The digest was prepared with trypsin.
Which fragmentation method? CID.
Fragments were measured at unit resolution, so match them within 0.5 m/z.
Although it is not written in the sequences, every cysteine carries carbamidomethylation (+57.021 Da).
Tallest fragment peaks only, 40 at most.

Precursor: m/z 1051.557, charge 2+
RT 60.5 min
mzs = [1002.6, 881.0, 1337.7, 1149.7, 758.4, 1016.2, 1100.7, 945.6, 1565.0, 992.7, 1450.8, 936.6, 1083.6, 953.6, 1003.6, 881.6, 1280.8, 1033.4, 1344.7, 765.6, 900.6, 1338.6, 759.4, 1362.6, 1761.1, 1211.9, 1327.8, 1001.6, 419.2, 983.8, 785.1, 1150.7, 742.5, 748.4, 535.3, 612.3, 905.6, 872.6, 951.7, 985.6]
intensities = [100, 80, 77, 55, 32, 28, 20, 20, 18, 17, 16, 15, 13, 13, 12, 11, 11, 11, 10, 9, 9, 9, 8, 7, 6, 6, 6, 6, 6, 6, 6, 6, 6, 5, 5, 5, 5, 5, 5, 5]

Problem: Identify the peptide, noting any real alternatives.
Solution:
- LVEPVNLGMFPFPEISGQK (prob. 0.99)

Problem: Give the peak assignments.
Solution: 419.2: y4 | 758.4: y7 | 905.6: y8 | 1002.6: y9 | 1149.7: y10 | 1280.8: y11 | 1337.7: y12 | 1450.8: y13 | 1565.0: y14 | 1761.1: y16 | 881.0: y16(2+) | 945.6: y17(2+) | 765.6: b7 | 953.6: b9 | 1100.7: b10 | 1344.7: b12 | 985.6: y9-NH3 | 748.4: b7-NH3 | 936.6: b9-NH3 | 1083.6: b10-NH3 | 1327.8: b12-NH3 | 759.4: y7 isotope | 1003.6: y9 isotope | 1150.7: y10 isotope | 1338.6: y12 isotope